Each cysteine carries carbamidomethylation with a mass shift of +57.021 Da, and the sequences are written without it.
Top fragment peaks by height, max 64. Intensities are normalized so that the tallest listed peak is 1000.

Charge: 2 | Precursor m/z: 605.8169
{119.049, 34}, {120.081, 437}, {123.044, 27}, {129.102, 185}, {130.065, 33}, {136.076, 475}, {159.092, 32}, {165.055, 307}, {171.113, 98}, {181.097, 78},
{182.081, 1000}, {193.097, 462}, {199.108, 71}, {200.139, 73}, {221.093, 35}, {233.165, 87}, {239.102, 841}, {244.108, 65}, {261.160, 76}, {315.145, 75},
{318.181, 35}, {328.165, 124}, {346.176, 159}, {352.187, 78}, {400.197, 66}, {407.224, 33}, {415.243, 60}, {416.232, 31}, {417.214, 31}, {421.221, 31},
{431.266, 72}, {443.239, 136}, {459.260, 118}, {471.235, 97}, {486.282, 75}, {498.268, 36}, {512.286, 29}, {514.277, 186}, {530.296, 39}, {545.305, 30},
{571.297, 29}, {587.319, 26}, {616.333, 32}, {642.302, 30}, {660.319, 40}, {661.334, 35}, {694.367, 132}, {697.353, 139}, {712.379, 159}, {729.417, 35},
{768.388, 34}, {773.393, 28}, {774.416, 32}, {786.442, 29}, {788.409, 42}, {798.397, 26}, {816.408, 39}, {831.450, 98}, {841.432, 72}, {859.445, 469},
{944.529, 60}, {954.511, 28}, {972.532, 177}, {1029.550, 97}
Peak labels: y1 (182.081); y2 (239.102); Y immonium (136.076); b8 (859.445); F immonium (120.081); b5 (514.277); b9 (972.532); b7 (712.379); internal PTF (346.176); y6 (697.353); b4 (443.239); b7-H2O (694.367); internal PTF-H2O (328.165); internal PTFL (459.260); internal LG (171.113); a8 (831.450); b10 (1029.550); internal FL-CO (233.165); internal PT-H2O (181.097); y3 (352.187); internal FL (261.160); internal GWA (315.145); a5 (486.282); b2 (200.139); b8-H2O (841.432); internal PT (199.108); internal GW (244.108); a4 (415.243); a9 (944.529); y2-H2O (221.093); internal FLG (318.181); y7 (768.388); W immonium (159.092); b8-H2O++ (421.221); internal APTF (417.214); b9-H2O (954.511)
Best candidate: AKGWAPTFLGY [99%]
Chemical formula: C60H83N13O14
Matched intensity: 76%
Bond coverage: 7 of 10
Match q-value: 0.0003
Source protein: Solute carrier family 25 member 3 (SLC25A3, Q00325)
Location: 120-130
Species: Homo sapiens

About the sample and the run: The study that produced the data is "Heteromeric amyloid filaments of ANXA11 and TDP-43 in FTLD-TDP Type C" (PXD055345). Organism: Homo sapiens. Sample conditions: material: prefrontal cortex, sarkosyl-insoluble filament extract; clinical group: FTLD-TDP type C; extract: sarkosyl-insoluble, chymotrypsin digest; fraction: 3. Protease: chymotrypsin. Spectra were acquired by HCD fragmentation; the instrument was Q Exactive Plus.